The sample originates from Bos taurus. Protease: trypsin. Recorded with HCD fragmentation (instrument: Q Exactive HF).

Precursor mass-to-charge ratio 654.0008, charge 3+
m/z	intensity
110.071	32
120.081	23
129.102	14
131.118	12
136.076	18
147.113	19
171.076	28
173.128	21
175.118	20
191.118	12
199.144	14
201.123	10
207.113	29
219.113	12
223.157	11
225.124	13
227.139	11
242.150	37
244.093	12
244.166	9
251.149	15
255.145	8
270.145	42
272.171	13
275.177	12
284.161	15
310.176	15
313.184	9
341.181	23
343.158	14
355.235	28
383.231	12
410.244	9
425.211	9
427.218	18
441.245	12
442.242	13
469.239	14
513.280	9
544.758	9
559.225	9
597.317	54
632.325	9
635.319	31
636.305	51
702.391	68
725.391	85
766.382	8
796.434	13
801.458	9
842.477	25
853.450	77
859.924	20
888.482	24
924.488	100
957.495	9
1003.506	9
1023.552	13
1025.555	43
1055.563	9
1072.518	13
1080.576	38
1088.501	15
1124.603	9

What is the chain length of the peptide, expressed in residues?
The peptide is 17 residues long.

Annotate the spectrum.
| m/z | ion |
|---|---|
| 110.071 | imm. H |
| 136.076 | imm. Y |
| 175.118 | y1+ |
| 225.124 | b2-NH3+ |
| 242.150 | b2+ |
| 255.145 | y2-NH3+ |
| 272.171 | y2+ |
| 284.161 | int. SVP |
| 343.158 | int. DQV |
| 513.280 | y9++ |
| 702.391 | y6+ |
| 801.458 | y7+ |
| 859.924 | y15++ |
| 888.482 | y8+ |
| 1025.555 | y9+ |
| 1072.518 | b9+ |
| 1124.603 | y10+ |

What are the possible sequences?
IQSTYDQVHSVPAYVPR
P(correct): 99%

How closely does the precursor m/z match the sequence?
That is an error of -2.3 ppm, since the calculated m/z is 654.0023.